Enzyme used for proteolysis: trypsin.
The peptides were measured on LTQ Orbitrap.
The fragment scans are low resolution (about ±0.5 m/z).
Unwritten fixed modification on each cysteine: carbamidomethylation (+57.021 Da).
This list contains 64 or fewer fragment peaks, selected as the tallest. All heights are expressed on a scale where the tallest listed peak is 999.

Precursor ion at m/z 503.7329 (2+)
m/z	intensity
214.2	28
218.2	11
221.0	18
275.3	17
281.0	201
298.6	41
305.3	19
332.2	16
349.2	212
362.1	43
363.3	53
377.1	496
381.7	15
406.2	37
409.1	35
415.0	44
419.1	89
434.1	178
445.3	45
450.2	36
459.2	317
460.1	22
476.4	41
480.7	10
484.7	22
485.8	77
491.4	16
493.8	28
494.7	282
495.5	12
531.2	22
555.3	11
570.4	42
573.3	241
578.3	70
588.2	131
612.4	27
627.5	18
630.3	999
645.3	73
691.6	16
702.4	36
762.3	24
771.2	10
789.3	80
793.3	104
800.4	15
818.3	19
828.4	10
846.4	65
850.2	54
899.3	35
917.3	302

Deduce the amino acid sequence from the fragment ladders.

With m/z 503.7329 and charge 2+, the precursor has a neutral mass of 1005.451 Da.

y ladder as read from the C-terminus, with water plus a proton (19.018) as the base:
y 362.1: +343.1 = a gap, not read here
y 419.1: +57.0 = G
y 573.3: +154.2 = tentatively G + P, order unknown
y 630.3: +57.0 = G
y 793.3: +163.0 = Y
y 850.2: +56.9 = G
From the last y ion to the intact peptide (MH+): 156.3 = tentatively R, or G + V, order unknown

We read the b series from the N-terminus, starting from a proton (1.007):
b 214.2: +213.2 = tentatively G + R, or N + V, order unknown
b 377.1: +162.9 = Y
b 434.1: +57.0 = G
b 531.2: +97.1 = P
b 588.2: +57.0 = G
b 645.3: +57.1 = G
b 702.4: +57.1 = G
b 789.3: +86.9 = S
b 846.4: +57.1 = G
b 917.3: +70.9 = A
From the last b ion to the whole peptide (MH+ - H2O): 71.1 = A

That gives [156.3 Da]GYGPGGGSGAA; these steps do not settle the rest.

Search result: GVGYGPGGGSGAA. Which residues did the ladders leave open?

156.3 Da is GV, whose residues add up to 156.090.
Peptide mass: 1005.452 Da (calculated).

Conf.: 0.99
Matched peaks: [(362.1, "y5"), (419.1, "y6"), (573.3, "y8"), (630.3, "y9"), (793.3, "y10"), (850.2, "y11"), (214.2, "b3"), (377.1, "b4"), (434.1, "b5"), (531.2, "b6"), (588.2, "b7"), (645.3, "b8"), (702.4, "b9"), (789.3, "b10"), (846.4, "b11"), (917.3, "b12"), (612.4, "y9-H2O"), (570.4, "b7-H2O"), (899.3, "b12-H2O"), (349.2, "a4"), (406.2, "a5"), (494.7, "precursor-H2O(2+)")]